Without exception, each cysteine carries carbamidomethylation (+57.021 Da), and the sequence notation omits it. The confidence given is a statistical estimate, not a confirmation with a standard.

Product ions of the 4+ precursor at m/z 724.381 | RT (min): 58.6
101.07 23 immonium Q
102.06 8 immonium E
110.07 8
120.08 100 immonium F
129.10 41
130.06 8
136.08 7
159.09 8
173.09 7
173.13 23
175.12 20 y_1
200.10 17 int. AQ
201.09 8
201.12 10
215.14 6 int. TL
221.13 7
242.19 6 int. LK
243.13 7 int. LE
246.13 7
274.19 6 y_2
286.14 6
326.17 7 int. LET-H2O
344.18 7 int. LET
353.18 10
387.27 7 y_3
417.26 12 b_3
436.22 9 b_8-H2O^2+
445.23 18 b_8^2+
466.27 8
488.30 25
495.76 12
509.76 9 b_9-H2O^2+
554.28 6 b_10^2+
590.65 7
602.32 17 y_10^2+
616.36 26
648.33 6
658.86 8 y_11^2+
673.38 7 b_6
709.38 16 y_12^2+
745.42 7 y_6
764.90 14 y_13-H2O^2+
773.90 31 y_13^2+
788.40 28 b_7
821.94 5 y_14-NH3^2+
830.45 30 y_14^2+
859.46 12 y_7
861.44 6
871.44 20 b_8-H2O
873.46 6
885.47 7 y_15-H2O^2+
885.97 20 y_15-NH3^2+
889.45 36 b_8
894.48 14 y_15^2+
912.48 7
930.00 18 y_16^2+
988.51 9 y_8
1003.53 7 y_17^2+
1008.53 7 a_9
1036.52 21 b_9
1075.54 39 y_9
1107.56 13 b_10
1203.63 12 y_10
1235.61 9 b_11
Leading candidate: RFLAQGDTFAQLETLKSENEQTLVR - very high, 99%
Mods: none
Theoretical neutral mass: 2893.4934 Da
Backbone bonds with an ion: 18 of 24
From protein: Outer dynein arm-docking complex subunit 3 (ODAD3, A5D8V7)
Location: 377-401
Protein's organism: Homo sapiens
Order taken from the database: R1-L3, A4-G6, E20-T22

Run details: organism=Homo sapiens. The peptides result from digestion with trypsin. The data were collected using HCD fragmentation.